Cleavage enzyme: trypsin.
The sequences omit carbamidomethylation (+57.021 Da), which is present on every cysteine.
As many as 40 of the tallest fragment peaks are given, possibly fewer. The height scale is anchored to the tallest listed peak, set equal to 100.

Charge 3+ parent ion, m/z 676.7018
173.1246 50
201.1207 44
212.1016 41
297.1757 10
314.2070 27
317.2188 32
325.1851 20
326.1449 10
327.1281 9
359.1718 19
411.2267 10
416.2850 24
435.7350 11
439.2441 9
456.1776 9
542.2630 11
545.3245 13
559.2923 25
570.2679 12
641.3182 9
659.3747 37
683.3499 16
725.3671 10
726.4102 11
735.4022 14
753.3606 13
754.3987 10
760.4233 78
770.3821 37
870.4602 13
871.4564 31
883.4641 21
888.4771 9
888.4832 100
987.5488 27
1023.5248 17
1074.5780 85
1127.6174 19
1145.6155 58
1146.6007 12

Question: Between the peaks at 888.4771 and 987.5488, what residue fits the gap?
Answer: The observed gap, 99.0717, agrees with the residue mass of valine (V), 99.0684.

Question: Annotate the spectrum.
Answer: [(317.2188, "y3 +GLK"), (416.2850, "y4 +V"), (545.3245, "y5 +E"), (659.3747, "y6 +N"), (760.4233, "y7 +T"), (888.4771, "y8 +Q"), (987.5488, "y9 +V"), (1074.5780, "y10 +S"), (1145.6155, "y11 +A"), (735.4022, "y14++ +PNI"), (201.1207, "b2 +TV"), (314.2070, "b3 +L"), (559.2923, "b5 +MN"), (770.3821, "b7 +PN"), (883.4641, "b8 +I"), (870.4602, "y8-H2O"), (871.4564, "y8-NH3"), (435.7350, "y8-H2O++"), (1127.6174, "y11-H2O"), (726.4102, "y14-H2O++"), (542.2630, "b5-NH3"), (753.3606, "b7-NH3"), (1023.5248, "b10-H2O"), (173.1246, "a2"), (212.1016, "int NP"), (325.1851, "int PNI"), (326.1449, "int NPN"), (359.1718, "int LMN"), (1146.6007, "y11 M+1")]

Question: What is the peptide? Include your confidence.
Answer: TVLMNPNIASVQTNEVGLK, 99%

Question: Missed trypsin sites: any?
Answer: There are none.

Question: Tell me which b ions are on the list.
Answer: b2, b3, b5, b7 and b8.